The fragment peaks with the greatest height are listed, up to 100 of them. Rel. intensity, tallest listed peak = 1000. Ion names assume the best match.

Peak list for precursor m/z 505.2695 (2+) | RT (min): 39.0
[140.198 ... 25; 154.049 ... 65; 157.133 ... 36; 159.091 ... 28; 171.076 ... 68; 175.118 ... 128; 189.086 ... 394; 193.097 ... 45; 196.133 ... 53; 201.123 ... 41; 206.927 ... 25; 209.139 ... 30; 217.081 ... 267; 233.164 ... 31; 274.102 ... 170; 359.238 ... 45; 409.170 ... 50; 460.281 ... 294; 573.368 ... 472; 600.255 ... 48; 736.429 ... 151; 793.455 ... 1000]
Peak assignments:
175.118,y1 +R
359.238,y3 +LA
460.281,y4 +T
573.368,y5 +L
736.429,y6 +Y
793.455,y7 +G
217.081,b2 +SE
274.102,b3 +G
189.086,a2
Likeliest peptide: SEGYLTLAR
Assignment confidence: 0.99
Competing matches: none
Modifications: none
Monoisotopic mass: 1008.5240 Da
Mass error: +0.4 ppm
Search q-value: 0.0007
Precursor neutral mass: 1008.524 Da

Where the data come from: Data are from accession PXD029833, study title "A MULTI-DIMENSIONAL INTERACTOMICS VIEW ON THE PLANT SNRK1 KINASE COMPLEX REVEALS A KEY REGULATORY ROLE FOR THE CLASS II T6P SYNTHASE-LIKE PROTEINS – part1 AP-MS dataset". Organism of origin: Arabidopsis thaliana. The proteins had been digested by trypsin.